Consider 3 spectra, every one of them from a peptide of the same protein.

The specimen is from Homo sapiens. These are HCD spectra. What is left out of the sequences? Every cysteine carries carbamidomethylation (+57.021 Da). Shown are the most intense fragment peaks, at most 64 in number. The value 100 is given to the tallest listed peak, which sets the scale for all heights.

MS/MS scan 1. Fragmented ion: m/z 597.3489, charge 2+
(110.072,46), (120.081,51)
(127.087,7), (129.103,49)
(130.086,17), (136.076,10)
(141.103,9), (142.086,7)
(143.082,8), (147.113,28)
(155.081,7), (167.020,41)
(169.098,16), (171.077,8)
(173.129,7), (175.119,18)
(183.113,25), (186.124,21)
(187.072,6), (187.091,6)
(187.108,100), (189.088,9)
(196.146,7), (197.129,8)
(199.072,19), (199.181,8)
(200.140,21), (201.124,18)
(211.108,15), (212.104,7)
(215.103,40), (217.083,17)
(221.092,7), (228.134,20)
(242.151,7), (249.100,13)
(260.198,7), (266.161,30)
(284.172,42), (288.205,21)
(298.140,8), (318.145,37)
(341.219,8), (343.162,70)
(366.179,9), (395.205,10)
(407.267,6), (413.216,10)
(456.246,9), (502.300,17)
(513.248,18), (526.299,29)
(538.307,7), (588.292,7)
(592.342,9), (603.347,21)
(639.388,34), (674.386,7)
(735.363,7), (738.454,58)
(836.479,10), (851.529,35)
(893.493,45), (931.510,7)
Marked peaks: 147.113 y1 +K; 284.172 y2 +H; 413.216 y3 +E; 526.299 y4 +I; 639.388 y5 +I; 738.454 y6 +V; 851.529 y7 +I; 215.103 b2 +DV; 343.162 b3 +Q; 456.246 b4 +I; 129.103 y1-H2O; 130.086 y1-NH3; 266.161 y2-H2O; 395.205 y3-H2O; 893.493 b8-NH3; 187.108 a2; 200.140 internal VQ-CO; 228.134 internal VQ; 242.151 internal QI; 341.219 internal VQI; 110.072 H immonium
Sequence: DVQIVIIEHK (prob. 99%)

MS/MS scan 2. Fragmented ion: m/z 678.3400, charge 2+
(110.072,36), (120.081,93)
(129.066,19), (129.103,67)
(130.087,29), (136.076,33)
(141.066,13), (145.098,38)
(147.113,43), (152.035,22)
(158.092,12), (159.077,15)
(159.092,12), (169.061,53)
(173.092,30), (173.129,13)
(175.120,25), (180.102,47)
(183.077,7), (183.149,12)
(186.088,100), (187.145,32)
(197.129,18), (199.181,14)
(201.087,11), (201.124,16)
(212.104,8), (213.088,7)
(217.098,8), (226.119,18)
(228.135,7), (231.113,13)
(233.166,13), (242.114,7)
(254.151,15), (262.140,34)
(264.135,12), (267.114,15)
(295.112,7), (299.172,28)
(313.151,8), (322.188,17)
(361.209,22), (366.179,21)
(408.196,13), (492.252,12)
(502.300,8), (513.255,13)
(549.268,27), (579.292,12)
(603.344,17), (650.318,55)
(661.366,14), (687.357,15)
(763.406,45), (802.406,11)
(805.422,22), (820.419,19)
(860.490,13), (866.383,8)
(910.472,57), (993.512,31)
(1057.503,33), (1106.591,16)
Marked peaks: 147.113 y1 +K; 262.140 y2 +D; 361.209 y3 +V; 492.252 y4 +M; 549.268 y5 +G; 650.318 y6 +T; 763.406 y7 +L; 910.472 y8 +F; 1057.503 y9 +M[Oxidation]; 186.088 b2 +GQ; 299.172 b3 +I; 129.103 y1-H2O; 130.087 y1-NH3; 993.512 y9-CH4SO; 1106.591 y10-CH4SO; 169.061 b2-NH3; 158.092 a2; 141.066 internal TG-H2O; 159.077 internal TG; 295.112 internal M[Oxidation]F; 408.196 internal IM[Oxidation]F; 120.081 F immonium
Sequence: GQIM[Oxidation]FLTGMVDK (prob. 99%)

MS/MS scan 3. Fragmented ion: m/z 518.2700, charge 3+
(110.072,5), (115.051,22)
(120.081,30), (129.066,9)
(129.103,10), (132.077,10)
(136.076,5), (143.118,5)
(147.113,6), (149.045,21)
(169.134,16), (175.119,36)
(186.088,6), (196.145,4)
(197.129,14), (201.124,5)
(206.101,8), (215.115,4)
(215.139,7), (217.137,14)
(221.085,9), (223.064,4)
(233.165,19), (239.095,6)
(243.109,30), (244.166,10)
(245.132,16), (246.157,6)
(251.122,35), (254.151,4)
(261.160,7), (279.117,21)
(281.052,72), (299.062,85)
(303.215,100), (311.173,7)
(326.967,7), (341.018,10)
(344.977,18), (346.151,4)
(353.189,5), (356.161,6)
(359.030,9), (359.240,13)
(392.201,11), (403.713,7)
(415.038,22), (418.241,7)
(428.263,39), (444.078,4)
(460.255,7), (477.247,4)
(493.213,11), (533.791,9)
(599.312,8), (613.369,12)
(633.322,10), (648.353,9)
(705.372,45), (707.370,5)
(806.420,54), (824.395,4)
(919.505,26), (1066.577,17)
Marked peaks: 175.119 y1 +R; 303.215 y2 +K; 418.241 y3 +D; 648.353 y5 +MV; 705.372 y6 +G; 353.189 y6 2+; 806.420 y7 +T; 403.713 y7 2+; 919.505 y8 +L; 460.255 y8 2+; 1066.577 y9 +F; 533.791 y9 2+; 599.312 y10 2+ +M; 115.051 b2 +GG; 243.109 b3 +Q; 215.115 a3; 392.201 internal IMF; 120.081 F immonium
Sequence: GGQIMFLTGMVDKR (prob. 99%)

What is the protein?
Eukaryotic peptide chain release factor GTP-binding subunit ERF3B (GSPT2, Q8IYD1).

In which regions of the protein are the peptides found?
GGQIMFLTGMVDKR (220-233), GQIMFLTGMVDK (221-232), DVQIVIIEHK (523-532).

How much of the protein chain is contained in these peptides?
Coverage 4% (24/628 residues).